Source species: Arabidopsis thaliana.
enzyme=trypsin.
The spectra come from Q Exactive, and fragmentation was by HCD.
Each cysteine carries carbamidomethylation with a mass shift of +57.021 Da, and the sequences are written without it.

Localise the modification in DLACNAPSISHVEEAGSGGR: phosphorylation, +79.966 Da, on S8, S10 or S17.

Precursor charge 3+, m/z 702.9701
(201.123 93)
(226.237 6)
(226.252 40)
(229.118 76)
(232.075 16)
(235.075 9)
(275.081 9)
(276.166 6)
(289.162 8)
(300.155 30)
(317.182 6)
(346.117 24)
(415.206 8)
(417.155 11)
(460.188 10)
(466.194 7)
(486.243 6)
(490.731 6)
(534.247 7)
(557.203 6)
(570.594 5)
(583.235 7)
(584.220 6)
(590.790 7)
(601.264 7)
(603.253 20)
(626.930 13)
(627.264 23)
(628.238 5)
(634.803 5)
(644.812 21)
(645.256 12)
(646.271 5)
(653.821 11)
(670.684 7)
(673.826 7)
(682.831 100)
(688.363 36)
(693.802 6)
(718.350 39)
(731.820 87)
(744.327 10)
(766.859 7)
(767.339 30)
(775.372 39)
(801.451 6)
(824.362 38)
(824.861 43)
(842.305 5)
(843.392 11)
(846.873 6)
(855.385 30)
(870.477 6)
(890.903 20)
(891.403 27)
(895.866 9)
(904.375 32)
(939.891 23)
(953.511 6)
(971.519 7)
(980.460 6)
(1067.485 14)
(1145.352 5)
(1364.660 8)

Position of the modification: S17. Written out: DLACNAPSISHVEEAGS[Phospho]GGR. A modification at S17 accounts for y6 at 584.220 and y8 at 842.305, whereas one at S10 does not. The signal assigned to y11++ at 583.235, y6 at 584.220 and y8 at 842.305 is compatible with S17 and not with S8.

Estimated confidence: confident, 99%
Fragment assignments:
201.123: a2
229.118: b2
232.075: internal AC
275.081: internal CN
289.162: y3
300.155: b3
346.117: internal ACN
415.206: y5-H3PO4
417.155: internal ACNA
460.188: b4
486.243: y6-H3PO4
490.731: y10-H3PO4++
534.247: y11-H3PO4++
557.203: b5-NH3
583.235: y11++
584.220: y6
590.790: y12-H3PO4++
603.253: y17+++
626.930: y18+++
627.264: y18+++ 13C
628.238: b6-NH3
682.831: y14-H3PO4++
718.350: y15-H3PO4++
731.820: y14++
744.327: y8-H3PO4
767.339: y15++
775.372: y16-H3PO4++
824.362: y16++
824.861: y16++ 13C
842.305: y8
843.392: y9-H3PO4
855.385: y17-H3PO4++
890.903: y18-H3PO4++
891.403: y18-H3PO4++ 13C
895.866: y17-NH3++
904.375: y17++
939.891: y18++
980.460: y10-H3PO4
1067.485: y11-H3PO4
1364.660: y14-H3PO4